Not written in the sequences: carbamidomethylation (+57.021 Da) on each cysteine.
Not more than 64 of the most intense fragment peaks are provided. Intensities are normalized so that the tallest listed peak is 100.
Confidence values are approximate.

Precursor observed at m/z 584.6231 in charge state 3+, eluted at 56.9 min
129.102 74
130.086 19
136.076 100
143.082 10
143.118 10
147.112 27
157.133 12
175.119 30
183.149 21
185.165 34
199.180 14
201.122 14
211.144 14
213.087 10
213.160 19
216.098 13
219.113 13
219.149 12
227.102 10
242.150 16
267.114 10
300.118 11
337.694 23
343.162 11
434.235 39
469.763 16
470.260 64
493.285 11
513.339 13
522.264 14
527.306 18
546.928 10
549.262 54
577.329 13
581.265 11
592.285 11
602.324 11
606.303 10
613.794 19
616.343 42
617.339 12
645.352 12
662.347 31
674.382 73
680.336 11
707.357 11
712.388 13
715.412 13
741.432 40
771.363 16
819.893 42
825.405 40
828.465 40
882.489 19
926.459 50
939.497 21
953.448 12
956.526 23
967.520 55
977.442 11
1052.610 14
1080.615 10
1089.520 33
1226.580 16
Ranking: {"LPDSLHYTYLDTTGR": "99%"}
Mods: none | Formula: C78H118N20O26 | Precursor error: -2.9 ppm | Share of listed intensity explained: 35% | Backbone bonds with an ion: 10 of 14 | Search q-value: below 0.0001 | Source protein: Dolichyl-diphosphooligosaccharide--protein glycosyltransferase subunit 1 (100116460, A0A7M7J4Z7) | Organism: Nasonia vitripennis | Neutral mass: 1750.847 Da | Order not shown by the fragments: D3-L5, T12-G14
Peak assignments: imm(Y) 136.076, y1 175.119, a2 183.149, b2 211.144, int. PDS 300.118, y4 434.235, y14+++ 546.928, y5 549.262, y10++ 613.794, y6 662.347, y13++ 771.363, y14++ 819.893, y7 825.405, y8 926.459, y9 1089.520, y10 1226.580
Probably co-isolated: VLQSPMGPLVK [z=2] - y1 147.112, b2 213.160, y5 513.339, y7 741.432, y8 828.465, y9 956.526

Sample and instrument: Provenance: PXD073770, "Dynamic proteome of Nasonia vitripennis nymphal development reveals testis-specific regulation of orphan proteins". The sample was taken from Nasonia vitripennis. Enzyme used for proteolysis: trypsin. Source instrument: Q Exactive HF.